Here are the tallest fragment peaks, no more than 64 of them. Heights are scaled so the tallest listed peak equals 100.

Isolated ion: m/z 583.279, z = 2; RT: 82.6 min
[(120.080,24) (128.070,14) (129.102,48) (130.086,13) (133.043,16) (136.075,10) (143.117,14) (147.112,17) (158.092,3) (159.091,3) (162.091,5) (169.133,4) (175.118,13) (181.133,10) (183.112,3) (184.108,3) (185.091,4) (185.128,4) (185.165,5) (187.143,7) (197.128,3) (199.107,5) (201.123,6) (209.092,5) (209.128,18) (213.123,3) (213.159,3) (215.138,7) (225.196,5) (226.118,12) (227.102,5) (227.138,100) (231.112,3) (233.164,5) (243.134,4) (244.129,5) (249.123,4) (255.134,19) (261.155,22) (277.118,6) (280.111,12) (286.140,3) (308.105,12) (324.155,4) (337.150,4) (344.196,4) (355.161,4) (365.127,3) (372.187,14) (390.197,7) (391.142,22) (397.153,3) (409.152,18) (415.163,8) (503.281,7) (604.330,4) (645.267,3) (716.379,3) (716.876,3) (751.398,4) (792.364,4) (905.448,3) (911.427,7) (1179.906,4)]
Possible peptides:
1. (+26)-EVC(cam)FTIENK 0.85
Mods: an acetaldehyde adduct on the N-terminus and carbamidomethylation on C3 | Monoisotopic mass: 1164.5485 Da | Share of listed intensity explained: 69% | Bonds covered: 7 of 8 | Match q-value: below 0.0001 | From protein: Staphylococcal nuclease domain-containing protein 1 (SND1, Q7KZF4) | Protein positions: 94-102 | Species: Homo sapiens | Measured neutral mass: 1164.543 Da | Order not fixed by the main ion series: E1-V2
Fragment annotation:
a2	227.138
y1-H2O	129.102
immonium F	120.080
y2	261.155
int. C(cam)FT-H2O	391.142
b2	255.134
int. C(cam)FT	409.152
y1	147.112
immonium C(cam)	133.043
y3-H2O	372.187
a1	128.070
y1-NH3	130.086
int. C(cam)F-CO	280.111
int. C(cam)F	308.105
b3	415.163
y3	390.197
int. TI	215.138
y4	503.281
y7	911.427
int. TI-CO	187.143
y2-NH3	244.129
y5	604.330
int. FT	249.123
int. IE	243.134
y6	751.398
b5-H2O	645.267
int. FT-H2O	231.112
b3-H2O	397.153
int. TI-H2O	197.128

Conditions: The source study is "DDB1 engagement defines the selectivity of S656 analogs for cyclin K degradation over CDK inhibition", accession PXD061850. Material from Homo sapiens was analysed. Recorded for this sample: strain: OCI-AML5; material: cells. Proteins were cut into peptides with trypsin. The measurements used Q Exactive HF as the mass spectrometer and HCD for fragmentation.